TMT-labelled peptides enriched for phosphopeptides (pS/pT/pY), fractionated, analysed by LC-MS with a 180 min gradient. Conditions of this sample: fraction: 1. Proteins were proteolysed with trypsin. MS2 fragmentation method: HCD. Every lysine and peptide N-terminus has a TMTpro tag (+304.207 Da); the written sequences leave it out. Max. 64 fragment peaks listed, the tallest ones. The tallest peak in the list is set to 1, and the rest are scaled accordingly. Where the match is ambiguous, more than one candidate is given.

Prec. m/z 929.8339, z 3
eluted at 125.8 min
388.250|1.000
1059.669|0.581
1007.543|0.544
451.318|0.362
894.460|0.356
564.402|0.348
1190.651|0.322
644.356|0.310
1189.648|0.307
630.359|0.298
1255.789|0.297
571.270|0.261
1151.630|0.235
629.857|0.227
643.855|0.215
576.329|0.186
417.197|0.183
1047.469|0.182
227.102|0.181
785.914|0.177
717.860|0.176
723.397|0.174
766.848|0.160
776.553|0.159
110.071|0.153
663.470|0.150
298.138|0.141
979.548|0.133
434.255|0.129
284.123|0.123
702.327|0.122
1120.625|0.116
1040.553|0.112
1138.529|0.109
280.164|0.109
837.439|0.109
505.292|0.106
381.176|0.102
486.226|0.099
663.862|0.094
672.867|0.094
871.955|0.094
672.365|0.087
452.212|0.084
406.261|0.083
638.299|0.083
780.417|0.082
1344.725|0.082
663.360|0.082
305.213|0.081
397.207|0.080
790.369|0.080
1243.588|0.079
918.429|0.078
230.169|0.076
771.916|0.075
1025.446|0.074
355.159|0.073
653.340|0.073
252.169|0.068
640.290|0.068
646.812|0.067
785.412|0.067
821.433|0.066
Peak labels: 451.32 [y1], 564.40 [y2], 663.47 [y3], 776.55 [y4], 1059.67 [y7], 1255.79 [y9], 1151.63 [y18^2], 486.23 [b1], 1025.45 [b6], 1138.53 [b7], 638.30 [b8^2], 702.33 [b9^2], 766.85 [b10^2], 1040.55 [b7-H3PO4], 653.34 [b9-H3PO4^2], 717.86 [b10-H3PO4^2], 284.12 [int PAD], 355.16 [int QEP], 397.21 [int PADL], 110.07 [H immonium], 305.21 [cleaved tag]
Possible identities: {"T[+79.9663]PPDTELHQEPVPADLVLK": 0.95}
Modified residues: phosphorylation on T1; Mass error: +1.7 ppm; Precursor neutral mass: 2786.480 Da; Stretches of unproven order: P2-E6, P11-V12, P13-D15